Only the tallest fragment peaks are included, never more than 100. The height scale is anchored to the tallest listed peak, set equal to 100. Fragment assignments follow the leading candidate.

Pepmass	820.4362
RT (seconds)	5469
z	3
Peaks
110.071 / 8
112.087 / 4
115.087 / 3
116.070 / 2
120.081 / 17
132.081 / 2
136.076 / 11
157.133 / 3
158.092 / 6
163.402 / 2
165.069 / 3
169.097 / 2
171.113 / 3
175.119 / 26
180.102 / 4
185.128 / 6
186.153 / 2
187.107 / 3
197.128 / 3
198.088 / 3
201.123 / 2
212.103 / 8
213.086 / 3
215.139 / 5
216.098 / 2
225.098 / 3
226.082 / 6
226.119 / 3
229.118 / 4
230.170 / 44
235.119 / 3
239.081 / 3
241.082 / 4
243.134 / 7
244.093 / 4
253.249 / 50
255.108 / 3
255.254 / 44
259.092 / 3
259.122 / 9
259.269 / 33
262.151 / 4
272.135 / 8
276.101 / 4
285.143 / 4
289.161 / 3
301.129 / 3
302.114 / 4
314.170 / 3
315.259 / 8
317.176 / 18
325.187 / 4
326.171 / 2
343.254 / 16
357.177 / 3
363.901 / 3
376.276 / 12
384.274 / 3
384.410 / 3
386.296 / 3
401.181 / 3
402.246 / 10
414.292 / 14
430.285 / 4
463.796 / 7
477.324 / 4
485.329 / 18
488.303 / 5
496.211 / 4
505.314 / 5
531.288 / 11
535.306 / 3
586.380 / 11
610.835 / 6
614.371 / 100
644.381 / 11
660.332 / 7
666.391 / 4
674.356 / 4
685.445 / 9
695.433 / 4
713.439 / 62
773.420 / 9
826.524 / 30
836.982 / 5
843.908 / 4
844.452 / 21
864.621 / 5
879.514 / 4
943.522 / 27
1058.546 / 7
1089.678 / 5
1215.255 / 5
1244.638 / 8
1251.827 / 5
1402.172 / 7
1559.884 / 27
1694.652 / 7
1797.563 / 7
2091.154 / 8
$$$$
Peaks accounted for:
614.371  b4
713.439  b5
230.170  cleaved tag
826.524  b6
943.522  y8
175.119  y1
844.452  y7
485.329  b3
343.254  b1
414.292  b2
586.380  a4
531.288  y4
402.246  y3
773.420  y6
685.445  a5
315.259  a1
1244.638  y10
272.135  y2-NH3
243.134  int LE
1058.546  y9
660.332  y5
158.092  y1-NH3
185.128  int AL
215.139  int LE-CO
695.433  b5-H2O
112.087  imm R-NH3
241.082  int EE-H2O
229.118  int EV
276.101  int M[+15.9949]Q
302.114  int WD
301.129  int NW
386.296  a2
289.161  y2
357.177  int ELN
401.181  int WDV
314.170  int ALE
259.092  int EE
157.133  int AL-CO
171.113  int VA
201.123  int EV-CO
Ranking:
1. [+229.1629]-LAAEVLM[+15.9949]QNWDVALEELNR (prob. 0.99)
PTMs: a TMT 6/10/11-plex tag on the N-terminus and oxidation on M7
Formula: C105[13C]4H176N27[15N]O34S
Calculated monoisotopic mass: 2458.2729 Da
Precursor mass error: +5.6 ppm
Bond coverage: 16 of 18
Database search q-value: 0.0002
Measured neutral mass: 2458.287 Da

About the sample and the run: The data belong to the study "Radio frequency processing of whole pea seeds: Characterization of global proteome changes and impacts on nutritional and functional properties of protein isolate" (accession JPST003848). In terms of species, the sample is from Lathyrus oleraceus subsp. oleraceus. Conditions of this sample: material: seed protein isolate. Cleavage enzyme: trypsin. Run on Q Exactive.